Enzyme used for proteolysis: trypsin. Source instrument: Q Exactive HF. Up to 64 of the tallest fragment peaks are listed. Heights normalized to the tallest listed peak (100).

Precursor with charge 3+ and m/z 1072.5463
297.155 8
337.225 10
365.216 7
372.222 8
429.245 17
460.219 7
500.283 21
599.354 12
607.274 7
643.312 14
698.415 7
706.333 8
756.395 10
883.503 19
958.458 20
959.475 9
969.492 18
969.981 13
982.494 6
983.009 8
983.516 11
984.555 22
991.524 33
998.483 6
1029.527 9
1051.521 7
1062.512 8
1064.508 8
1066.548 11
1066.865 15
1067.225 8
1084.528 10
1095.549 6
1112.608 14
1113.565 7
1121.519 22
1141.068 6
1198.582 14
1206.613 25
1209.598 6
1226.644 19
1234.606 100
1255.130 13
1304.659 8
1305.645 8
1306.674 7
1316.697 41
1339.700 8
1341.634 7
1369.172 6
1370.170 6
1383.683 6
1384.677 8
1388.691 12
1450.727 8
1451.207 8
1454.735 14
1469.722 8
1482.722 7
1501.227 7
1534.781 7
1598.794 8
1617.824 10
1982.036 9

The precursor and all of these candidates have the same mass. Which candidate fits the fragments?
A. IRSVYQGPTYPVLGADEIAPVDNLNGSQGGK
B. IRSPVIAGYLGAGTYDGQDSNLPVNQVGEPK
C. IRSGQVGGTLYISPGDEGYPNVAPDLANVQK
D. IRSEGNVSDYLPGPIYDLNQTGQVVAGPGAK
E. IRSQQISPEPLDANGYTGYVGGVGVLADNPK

D. Matches (b and y ions) = 1 for A, 0 for B, 0 for C, 19 for D and 1 for E.

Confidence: 99%
Fragment ions: 372.22 (y4) | 429.25 (y5) | 500.28 (y6) | 599.35 (y7) | 698.42 (y8) | 883.50 (y10) | 984.56 (y11) | 1112.61 (y12) | 1226.64 (y13) | 1454.74 (y15) | 1617.82 (y16) | 1982.04 (y20) | 991.52 (y20^2) | 756.40 (b7) | 958.46 (b9) | 1121.52 (b10) | 1234.61 (b11) | 1388.69 (b13) | 1598.79 (b15) | 1209.60 (y13-NH3) | 983.01 (y20-NH3^2) | 1206.61 (a11) | 1066.55 (precursor-H2O^3) | 1066.87 (precursor-NH3^3) | 365.22 (int(LPGP)) | 643.31 (int(PGPIYD)) | 983.52 (y20-NH3^2 13C)